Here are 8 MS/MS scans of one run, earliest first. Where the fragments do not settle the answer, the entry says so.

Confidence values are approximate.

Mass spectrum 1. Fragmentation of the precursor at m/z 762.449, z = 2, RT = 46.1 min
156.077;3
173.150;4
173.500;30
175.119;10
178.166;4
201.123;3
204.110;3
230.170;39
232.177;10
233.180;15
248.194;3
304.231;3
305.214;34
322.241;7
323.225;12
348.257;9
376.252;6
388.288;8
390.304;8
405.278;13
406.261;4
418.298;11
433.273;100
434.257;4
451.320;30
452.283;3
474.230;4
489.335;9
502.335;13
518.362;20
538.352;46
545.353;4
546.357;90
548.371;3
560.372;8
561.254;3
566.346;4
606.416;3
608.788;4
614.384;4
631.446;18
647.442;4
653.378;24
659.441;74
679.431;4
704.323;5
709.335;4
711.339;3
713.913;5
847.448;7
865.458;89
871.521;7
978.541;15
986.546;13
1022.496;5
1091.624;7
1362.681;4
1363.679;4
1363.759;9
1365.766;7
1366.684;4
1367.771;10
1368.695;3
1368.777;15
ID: (+304.21)-QLLPDDSK(+304.21)
Confidence: 0.99
Modified residues: a TMTpro tag on the N-terminus and a TMTpro tag on K8 | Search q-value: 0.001 | Organism: Rattus norvegicus
Labelled peaks:
156.077;3 ?
173.150;4 ?
173.500;30 ?
175.119;10 ?
178.166;4 ?
201.123;3 ?
204.110;3 ?
230.170;39 ?
232.177;10 ?
233.180;15 ?
248.194;3 ?
304.231;3 ?
305.214;34 tag ion
322.241;7 ?
323.225;12 ?
348.257;9 ?
376.252;6 ?
388.288;8 ?
390.304;8 ?
405.278;13 a1
406.261;4 ?
418.298;11 ?
433.273;100 b1
434.257;4 ?
451.320;30 y1
452.283;3 ?
474.230;4 ?
489.335;9 ?
502.335;13 ?
518.362;20 a2
538.352;46 y2
545.353;4 ?
546.357;90 b2
548.371;3 ?
560.372;8 ?
561.254;3 ?
566.346;4 ?
606.416;3 ?
608.788;4 ?
614.384;4 ?
631.446;18 a3
647.442;4 ?
653.378;24 y3
659.441;74 b3
679.431;4 ?
704.323;5 ?
709.335;4 ?
711.339;3 ?
713.913;5 ?
847.448;7 y5-H2O
865.458;89 y5
871.521;7 b5
978.541;15 y6
986.546;13 b6
1022.496;5 ?
1091.624;7 y7
1362.681;4 ?
1363.679;4 ?
1363.759;9 ?
1365.766;7 ?
1366.684;4 ?
1367.771;10 ?
1368.695;3 ?
1368.777;15 ?

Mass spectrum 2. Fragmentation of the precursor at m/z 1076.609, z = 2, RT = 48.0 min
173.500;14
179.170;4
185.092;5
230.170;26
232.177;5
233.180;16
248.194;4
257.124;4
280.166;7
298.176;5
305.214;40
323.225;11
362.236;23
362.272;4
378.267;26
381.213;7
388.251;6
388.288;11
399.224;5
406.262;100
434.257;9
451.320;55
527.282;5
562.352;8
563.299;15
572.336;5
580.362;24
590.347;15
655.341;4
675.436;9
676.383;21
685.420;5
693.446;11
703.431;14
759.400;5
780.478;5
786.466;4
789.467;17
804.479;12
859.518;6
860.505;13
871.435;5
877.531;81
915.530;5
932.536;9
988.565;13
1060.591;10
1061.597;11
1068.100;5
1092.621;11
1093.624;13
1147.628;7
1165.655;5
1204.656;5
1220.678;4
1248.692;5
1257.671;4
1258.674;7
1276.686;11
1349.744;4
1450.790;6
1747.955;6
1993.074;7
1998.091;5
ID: (+304.21)-TPSLTQQSQPSLEK(+304.21)
Confidence: 0.99
Modified residues: a TMTpro tag on the N-terminus and a TMTpro tag on K14 | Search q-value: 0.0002
Labelled peaks:
173.500;14 ?
179.170;4 ?
185.092;5 int(PS)
230.170;26 ?
232.177;5 ?
233.180;16 ?
248.194;4 ?
257.124;4 int(QQ)
280.166;7 int(PSL-H2O)
298.176;5 int(PSL)
305.214;40 tag ion
323.225;11 ?
362.236;23 ?
362.272;4 ?
378.267;26 a1
381.213;7 ?
388.251;6 ?
388.288;11 ?
399.224;5 int(PSLT)
406.262;100 b1
434.257;9 ?
451.320;55 y1
527.282;5 int(PSLTQ)
562.352;8 a3
563.299;15 ?
572.336;5 b3-H2O
580.362;24 y2
590.347;15 b3
655.341;4 int(PSLTQQ)
675.436;9 y3-H2O
676.383;21 ?
685.420;5 b4-H2O
693.446;11 y3
703.431;14 b4
759.400;5 ?
780.478;5 y4
786.466;4 b5-H2O
789.467;17 ?
804.479;12 b5
859.518;6 y5-H2O
860.505;13 y5-NH3
871.435;5 ?
877.531;81 y5
915.530;5 ?
932.536;9 b6
988.565;13 y6-NH3
1060.591;10 b7
1061.597;11 b7 13C
1068.100;5 precursor-NH3 2+
1092.621;11 y7
1093.624;13 y7 13C
1147.628;7 b8
1165.655;5 ?
1204.656;5 ?
1220.678;4 y8
1248.692;5 ?
1257.671;4 b9-H2O
1258.674;7 ?
1276.686;11 ?
1349.744;4 ?
1450.790;6 ?
1747.955;6 ?
1993.074;7 ?
1998.091;5 ?

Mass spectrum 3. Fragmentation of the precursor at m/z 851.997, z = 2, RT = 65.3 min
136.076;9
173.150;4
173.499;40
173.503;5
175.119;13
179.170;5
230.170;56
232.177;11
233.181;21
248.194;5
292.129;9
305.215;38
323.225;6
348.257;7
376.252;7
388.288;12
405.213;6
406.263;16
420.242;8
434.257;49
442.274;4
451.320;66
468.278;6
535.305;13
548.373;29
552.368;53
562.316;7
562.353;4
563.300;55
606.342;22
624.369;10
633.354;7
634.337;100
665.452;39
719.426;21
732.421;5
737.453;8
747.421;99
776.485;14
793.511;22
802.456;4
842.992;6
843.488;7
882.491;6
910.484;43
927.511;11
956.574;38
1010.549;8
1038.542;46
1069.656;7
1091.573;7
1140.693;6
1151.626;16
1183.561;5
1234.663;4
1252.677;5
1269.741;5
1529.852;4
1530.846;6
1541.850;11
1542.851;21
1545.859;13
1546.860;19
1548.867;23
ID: (+304.21)-EEAIYQLTK(+304.21)
Confidence: 0.99
Modified residues: a TMTpro tag on the N-terminus and a TMTpro tag on K9 | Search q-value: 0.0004 | Organism: Rattus norvegicus
Labelled peaks:
136.076;9 Imm-Y
173.150;4 ?
173.499;40 ?
173.503;5 ?
175.119;13 ?
179.170;5 ?
230.170;56 ?
232.177;11 ?
233.181;21 ?
248.194;5 ?
292.129;9 int(YQ)
305.215;38 tag ion
323.225;6 ?
348.257;7 ?
376.252;7 ?
388.288;12 ?
405.213;6 int(IYQ)
406.263;16 a1
420.242;8 ?
434.257;49 b1
442.274;4 ?
451.320;66 y1
468.278;6 ?
535.305;13 a2
548.373;29 ?
552.368;53 y2
562.316;7 ?
562.353;4 ?
563.300;55 b2
606.342;22 a3
624.369;10 ?
633.354;7 ?
634.337;100 b3
665.452;39 y3
719.426;21 a4
732.421;5 ?
737.453;8 ?
747.421;99 b4
776.485;14 y4-NH3
793.511;22 y4
802.456;4 ?
842.992;6 precursor-H2O 2+
843.488;7 precursor-NH3 2+
882.491;6 a5
910.484;43 b5
927.511;11 ?
956.574;38 y5
1010.549;8 a6
1038.542;46 b6
1069.656;7 y6
1091.573;7 ?
1140.693;6 y7
1151.626;16 b7
1183.561;5 ?
1234.663;4 b8-H2O
1252.677;5 b8
1269.741;5 y8
1529.852;4 ?
1530.846;6 ?
1541.850;11 ?
1542.851;21 ?
1545.859;13 ?
1546.860;19 ?
1548.867;23 ?

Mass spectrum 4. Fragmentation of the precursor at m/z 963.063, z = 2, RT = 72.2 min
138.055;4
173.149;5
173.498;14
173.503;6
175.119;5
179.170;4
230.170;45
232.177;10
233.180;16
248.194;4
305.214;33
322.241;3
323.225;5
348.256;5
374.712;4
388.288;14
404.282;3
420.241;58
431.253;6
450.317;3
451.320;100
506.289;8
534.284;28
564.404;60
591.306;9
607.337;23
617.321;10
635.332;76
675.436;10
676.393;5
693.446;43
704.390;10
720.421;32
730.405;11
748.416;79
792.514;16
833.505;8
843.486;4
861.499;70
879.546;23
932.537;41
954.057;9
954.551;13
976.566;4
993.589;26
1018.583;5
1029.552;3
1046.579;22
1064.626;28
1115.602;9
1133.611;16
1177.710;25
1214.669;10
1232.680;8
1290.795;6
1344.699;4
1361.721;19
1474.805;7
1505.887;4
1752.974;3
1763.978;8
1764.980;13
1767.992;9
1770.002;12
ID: (+304.21)-DNTILANSVELK(+304.21)
Confidence: 0.99
Modified residues: a TMTpro tag on the N-terminus and a TMTpro tag on K12 | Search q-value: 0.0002
Labelled peaks:
138.055;4 ?
173.149;5 ?
173.498;14 ?
173.503;6 ?
175.119;5 ?
179.170;4 ?
230.170;45 ?
232.177;10 ?
233.180;16 ?
248.194;4 ?
305.214;33 tag ion
322.241;3 ?
323.225;5 ?
348.256;5 ?
374.712;4 ?
388.288;14 ?
404.282;3 ?
420.241;58 b1
431.253;6 ?
450.317;3 ?
451.320;100 y1
506.289;8 a2
534.284;28 b2
564.404;60 y2
591.306;9 ?
607.337;23 a3
617.321;10 b3-H2O
635.332;76 b3
675.436;10 y3-H2O
676.393;5 ?
693.446;43 y3
704.390;10 ?
720.421;32 a4
730.405;11 b4-H2O
748.416;79 b4
792.514;16 y4
833.505;8 a5
843.486;4 b5-H2O
861.499;70 b5
879.546;23 y5
932.537;41 b6
954.057;9 precursor-H2O 2+
954.551;13 precursor-NH3 2+
976.566;4 y6-NH3
993.589;26 y6
1018.583;5 a7
1029.552;3 b7-NH3
1046.579;22 b7
1064.626;28 y7
1115.602;9 b8-H2O
1133.611;16 b8
1177.710;25 y8
1214.669;10 b9-H2O
1232.680;8 b9
1290.795;6 y9
1344.699;4 b10-NH3
1361.721;19 b10
1474.805;7 b11
1505.887;4 y11
1752.974;3 ?
1763.978;8 ?
1764.980;13 ?
1767.992;9 ?
1770.002;12 ?

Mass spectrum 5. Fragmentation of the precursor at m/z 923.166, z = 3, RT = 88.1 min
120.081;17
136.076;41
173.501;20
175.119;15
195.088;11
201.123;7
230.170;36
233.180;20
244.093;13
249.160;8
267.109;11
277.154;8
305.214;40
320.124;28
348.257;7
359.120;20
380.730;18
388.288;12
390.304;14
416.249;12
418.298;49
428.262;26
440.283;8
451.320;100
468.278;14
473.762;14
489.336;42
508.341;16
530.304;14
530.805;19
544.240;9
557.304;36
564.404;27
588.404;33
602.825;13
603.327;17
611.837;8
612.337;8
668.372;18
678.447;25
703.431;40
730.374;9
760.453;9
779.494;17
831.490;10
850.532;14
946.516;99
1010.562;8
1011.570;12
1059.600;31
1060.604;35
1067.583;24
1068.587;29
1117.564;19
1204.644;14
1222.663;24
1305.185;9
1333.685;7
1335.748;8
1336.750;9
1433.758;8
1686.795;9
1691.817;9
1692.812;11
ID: (+304.21)-LAVDGADIYIVEHGC(+57.02)ATNIK(+304.21)
Confidence: 0.99
Modified residues: a TMTpro tag on the N-terminus, carbamidomethylation on C15 and a TMTpro tag on K20 | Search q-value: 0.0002
Labelled peaks:
120.081;17 ?
136.076;41 Imm-Y
173.501;20 ?
175.119;15 ?
195.088;11 int(HG)
201.123;7 ?
230.170;36 ?
233.180;20 ?
244.093;13 int(DGA)
249.160;8 int(IY-CO)
267.109;11 int(EH)
277.154;8 int(IY)
305.214;40 tag ion
320.124;28 ?
348.257;7 ?
359.120;20 int(DGAD)
380.730;18 ?
388.288;12 ?
390.304;14 a1
416.249;12 ?
418.298;49 b1
428.262;26 ?
440.283;8 ?
451.320;100 y1
468.278;14 ?
473.762;14 ?
489.336;42 b2
508.341;16 ?
530.304;14 ?
530.805;19 ?
544.240;9 ?
557.304;36 ?
564.404;27 y2
588.404;33 b3
602.825;13 y8 2+
603.327;17 y8 2+ 13C
611.837;8 ?
612.337;8 ?
668.372;18 ?
678.447;25 y3
703.431;40 b4
730.374;9 ?
760.453;9 b5
779.494;17 y4
831.490;10 b6
850.532;14 y5
946.516;99 b7
1010.562;8 y6
1011.570;12 ?
1059.600;31 b8
1060.604;35 b8 13C
1067.583;24 y7
1068.587;29 y7 13C
1117.564;19 ?
1204.644;14 y8
1222.663;24 b9
1305.185;9 ?
1333.685;7 y9
1335.748;8 b10
1336.750;9 b10 13C
1433.758;8 ?
1686.795;9 ?
1691.817;9 ?
1692.812;11 ?

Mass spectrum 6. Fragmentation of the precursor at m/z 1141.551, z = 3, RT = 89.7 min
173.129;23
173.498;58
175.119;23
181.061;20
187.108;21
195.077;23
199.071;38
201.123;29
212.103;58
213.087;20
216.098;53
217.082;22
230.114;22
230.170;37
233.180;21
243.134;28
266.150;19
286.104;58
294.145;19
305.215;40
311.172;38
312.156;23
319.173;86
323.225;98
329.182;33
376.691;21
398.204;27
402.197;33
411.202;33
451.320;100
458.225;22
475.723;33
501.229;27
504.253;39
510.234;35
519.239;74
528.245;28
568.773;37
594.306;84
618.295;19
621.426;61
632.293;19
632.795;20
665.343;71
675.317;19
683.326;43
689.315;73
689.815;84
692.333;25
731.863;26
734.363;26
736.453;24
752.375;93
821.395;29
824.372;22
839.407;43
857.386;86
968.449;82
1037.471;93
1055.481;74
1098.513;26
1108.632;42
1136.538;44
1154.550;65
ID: (+304.21)-NMNC(+57.02)IEM(+15.99)GGNPLENSGFEPGAFDGLK(+304.21)
Confidence: 0.60
Labelled peaks:
173.129;23 ?
173.498;58 ?
175.119;23 ?
181.061;20 ?
187.108;21 ?
195.077;23 ?
199.071;38 ?
201.123;29 ?
212.103;58 ?
213.087;20 ?
216.098;53 ?
217.082;22 ?
230.114;22 ?
230.170;37 ?
233.180;21 ?
243.134;28 ?
266.150;19 ?
286.104;58 ?
294.145;19 ?
305.215;40 tag ion
311.172;38 ?
312.156;23 ?
319.173;86 ?
323.225;98 ?
329.182;33 ?
376.691;21 ?
398.204;27 ?
402.197;33 ?
411.202;33 ?
451.320;100 y1
458.225;22 ?
475.723;33 ?
501.229;27 ?
504.253;39 ?
510.234;35 ?
519.239;74 ?
528.245;28 ?
568.773;37 ?
594.306;84 ?
618.295;19 ?
621.426;61 y3
632.293;19 ?
632.795;20 ?
665.343;71 ?
675.317;19 ?
683.326;43 ?
689.315;73 ?
689.815;84 ?
692.333;25 ?
731.863;26 ?
734.363;26 ?
736.453;24 y4
752.375;93 ?
821.395;29 ?
824.372;22 b4
839.407;43 ?
857.386;86 ?
968.449;82 ?
1037.471;93 ?
1055.481;74 ?
1098.513;26 ?
1108.632;42 y8
1136.538;44 ?
1154.550;65 ?

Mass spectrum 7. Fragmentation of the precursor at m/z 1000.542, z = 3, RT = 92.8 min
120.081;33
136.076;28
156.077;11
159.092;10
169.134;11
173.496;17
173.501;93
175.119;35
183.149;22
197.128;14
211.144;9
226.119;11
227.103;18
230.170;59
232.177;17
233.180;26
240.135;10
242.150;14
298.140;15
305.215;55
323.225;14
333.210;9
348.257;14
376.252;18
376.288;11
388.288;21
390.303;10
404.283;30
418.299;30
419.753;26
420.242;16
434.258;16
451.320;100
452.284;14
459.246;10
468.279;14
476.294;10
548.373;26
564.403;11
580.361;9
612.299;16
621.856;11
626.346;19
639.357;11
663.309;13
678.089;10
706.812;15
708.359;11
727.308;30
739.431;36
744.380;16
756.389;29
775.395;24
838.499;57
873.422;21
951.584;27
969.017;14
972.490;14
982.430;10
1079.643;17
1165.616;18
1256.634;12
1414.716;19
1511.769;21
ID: (+304.21)-YGTIVIQYVFPPGVQGAEHPNPGVR
Confidence: 0.90
Modified residues: a TMTpro tag on the N-terminus | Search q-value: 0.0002 | Organism: Rattus norvegicus
Labelled peaks:
120.081;33 Imm-F
136.076;28 Imm-Y
156.077;11 ?
159.092;10 ?
169.134;11 ?
173.496;17 ?
173.501;93 ?
175.119;35 y1
183.149;22 ?
197.128;14 ?
211.144;9 ?
226.119;11 ?
227.103;18 ?
230.170;59 ?
232.177;17 ?
233.180;26 ?
240.135;10 ?
242.150;14 ?
298.140;15 ?
305.215;55 tag ion
323.225;14 ?
333.210;9 ?
348.257;14 ?
376.252;18 ?
376.288;11 ?
388.288;21 ?
390.303;10 ?
404.283;30 ?
418.299;30 ?
419.753;26 ?
420.242;16 ?
434.258;16 ?
451.320;100 ?
452.284;14 ?
459.246;10 ?
468.279;14 b1
476.294;10 ?
548.373;26 ?
564.403;11 ?
580.361;9 ?
612.299;16 ?
621.856;11 ?
626.346;19 b3
639.357;11 y6
663.309;13 ?
678.089;10 ?
706.812;15 ?
708.359;11 ?
727.308;30 ?
739.431;36 b4
744.380;16 ?
756.389;29 y15 2+
775.395;24 ?
838.499;57 b5
873.422;21 ?
951.584;27 b6
969.017;14 ?
972.490;14 ?
982.430;10 ?
1079.643;17 b7
1165.616;18 ?
1256.634;12 ?
1414.716;19 y14
1511.769;21 y15

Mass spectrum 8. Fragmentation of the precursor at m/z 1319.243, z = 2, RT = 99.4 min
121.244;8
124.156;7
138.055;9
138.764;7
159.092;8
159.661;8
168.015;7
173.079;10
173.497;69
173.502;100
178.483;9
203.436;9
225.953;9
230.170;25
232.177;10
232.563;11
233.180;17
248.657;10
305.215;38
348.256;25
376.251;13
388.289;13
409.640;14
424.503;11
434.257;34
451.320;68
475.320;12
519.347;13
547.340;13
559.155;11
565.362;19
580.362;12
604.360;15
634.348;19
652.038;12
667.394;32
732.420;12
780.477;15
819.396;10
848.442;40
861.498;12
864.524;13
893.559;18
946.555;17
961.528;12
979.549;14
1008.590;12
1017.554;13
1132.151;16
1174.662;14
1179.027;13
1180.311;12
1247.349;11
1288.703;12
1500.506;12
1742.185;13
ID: (+304.21)-ELGQTLIDGGILDDIISEK(+304.21)
Confidence: 0.99
Modified residues: a TMTpro tag on the N-terminus and a TMTpro tag on K19 | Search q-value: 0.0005 | Organism: Rattus norvegicus
Labelled peaks:
121.244;8 ?
124.156;7 ?
138.055;9 ?
138.764;7 ?
159.092;8 ?
159.661;8 ?
168.015;7 ?
173.079;10 ?
173.497;69 ?
173.502;100 ?
178.483;9 ?
203.436;9 ?
225.953;9 ?
230.170;25 ?
232.177;10 ?
232.563;11 ?
233.180;17 ?
248.657;10 ?
305.215;38 tag ion
348.256;25 ?
376.251;13 ?
388.289;13 ?
409.640;14 ?
424.503;11 ?
434.257;34 b1
451.320;68 y1
475.320;12 ?
519.347;13 a2
547.340;13 b2
559.155;11 ?
565.362;19 ?
580.362;12 y2
604.360;15 b3
634.348;19 ?
652.038;12 ?
667.394;32 y3
732.420;12 b4
780.477;15 y4
819.396;10 ?
848.442;40 ?
861.498;12 ?
864.524;13 ?
893.559;18 y5
946.555;17 b6
961.528;12 ?
979.549;14 ?
1008.590;12 y6
1017.554;13 ?
1132.151;16 ?
1174.662;14 b8
1179.027;13 ?
1180.311;12 ?
1247.349;11 ?
1288.703;12 b10
1500.506;12 ?
1742.185;13 ?

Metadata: Sample organism: Rattus norvegicus. Sample details: material: whole brain. The protease here was trypsin. Spectra from Orbitrap Fusion, fragmentation method HCD.